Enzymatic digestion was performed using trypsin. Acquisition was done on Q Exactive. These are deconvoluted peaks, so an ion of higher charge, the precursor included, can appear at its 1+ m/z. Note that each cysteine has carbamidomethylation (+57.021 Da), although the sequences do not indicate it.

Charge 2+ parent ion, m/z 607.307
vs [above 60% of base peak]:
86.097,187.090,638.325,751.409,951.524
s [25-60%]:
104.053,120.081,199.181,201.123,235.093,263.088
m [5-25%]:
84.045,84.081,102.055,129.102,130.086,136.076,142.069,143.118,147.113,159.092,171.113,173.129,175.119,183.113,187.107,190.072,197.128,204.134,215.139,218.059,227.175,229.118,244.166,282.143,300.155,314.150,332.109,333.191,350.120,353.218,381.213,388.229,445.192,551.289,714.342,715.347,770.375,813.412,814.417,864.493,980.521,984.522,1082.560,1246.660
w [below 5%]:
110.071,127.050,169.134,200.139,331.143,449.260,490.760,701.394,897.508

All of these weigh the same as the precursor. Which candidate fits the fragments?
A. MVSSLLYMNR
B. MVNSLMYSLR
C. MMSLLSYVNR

C - MMSLLSYVNR.

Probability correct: 99%
Interpreted peaks: y_1 at 175.12; y_3 at 388.23; y_4 at 551.29; y_5 at 638.33; y_6 at 751.41; y_7 at 864.49; y_8 at 951.52; y_9 at 1082.56; b_2 at 263.09; b_3 at 350.12; b_3-H2O at 332.11; b_4-H2O at 445.19; a_2 at 235.09; internal SL-CO at 173.13; internal SL-H2O at 183.11; internal LL-CO at 199.18; internal SL at 201.12; internal LL at 227.18; imm L/I at 86.10; imm M at 104.05; imm Y at 136.08